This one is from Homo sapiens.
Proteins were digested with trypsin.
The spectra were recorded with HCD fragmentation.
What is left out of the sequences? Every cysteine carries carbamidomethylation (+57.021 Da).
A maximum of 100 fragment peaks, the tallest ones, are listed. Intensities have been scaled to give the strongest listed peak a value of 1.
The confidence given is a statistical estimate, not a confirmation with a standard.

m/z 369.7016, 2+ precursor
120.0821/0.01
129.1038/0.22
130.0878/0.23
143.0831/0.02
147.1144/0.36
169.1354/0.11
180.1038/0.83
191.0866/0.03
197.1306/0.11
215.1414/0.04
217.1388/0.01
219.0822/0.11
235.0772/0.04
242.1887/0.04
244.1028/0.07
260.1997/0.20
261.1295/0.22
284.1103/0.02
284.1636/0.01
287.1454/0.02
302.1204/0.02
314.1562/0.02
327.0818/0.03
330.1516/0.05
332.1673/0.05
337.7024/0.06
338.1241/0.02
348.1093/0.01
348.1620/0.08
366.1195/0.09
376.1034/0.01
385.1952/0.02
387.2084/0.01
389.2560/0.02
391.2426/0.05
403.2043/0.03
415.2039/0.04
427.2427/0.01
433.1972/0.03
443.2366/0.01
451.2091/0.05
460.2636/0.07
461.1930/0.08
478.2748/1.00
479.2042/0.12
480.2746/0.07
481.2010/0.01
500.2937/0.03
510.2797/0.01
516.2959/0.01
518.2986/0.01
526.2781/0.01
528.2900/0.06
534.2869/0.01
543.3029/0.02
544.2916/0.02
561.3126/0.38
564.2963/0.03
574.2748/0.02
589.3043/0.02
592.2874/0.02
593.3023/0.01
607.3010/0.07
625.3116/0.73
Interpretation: LM[+15.9949]SMIK
Match probability: 99%
Competing matches: none
PTMs: oxidation on M2
Chemical formula: C31H59N7O9S2
Precursor mass error: +9.6 ppm
Matched intensity: 75%
Stretches of unproven order: none
Peak identities:
- y1 +K, 147.1144
- y2 +I, 260.1997
- y3 +M, 391.2426
- y4 +S, 478.2748
- y5 +M[+15.9949], 625.3116
- b2 +LM[+15.9949], 261.1295
- b3 +S, 348.1620
- b4 +M, 479.2042
- b5 +I, 592.2874
- y1-H2O, 129.1038
- y1-NH3, 130.0878
- y2-H2O, 242.1887
- y4-H2O, 460.2636
- y5-CH4SO, 561.3126
- y5-H2O, 607.3010
- b2-CH4SO, 197.1306
- b3-CH4SO, 284.1636
- b3-H2O, 330.1516
- b4-CH4SO, 415.2039
- b4-H2O, 461.1930
- b5-CH4SO, 528.2900
- b5-H2O, 574.2748
- a4, 451.2091
- a5, 564.2963
- prec-CH4SO 2+, 337.7024
- int SM-CO, 191.0866
- int SM, 219.0822
- int M[+15.9949]S, 235.0772
- int SMI-H2O, 314.1562
- int SMI, 332.1673
- int M[+15.9949]SM-H2O, 348.1093
- int M[+15.9949]SM, 366.1195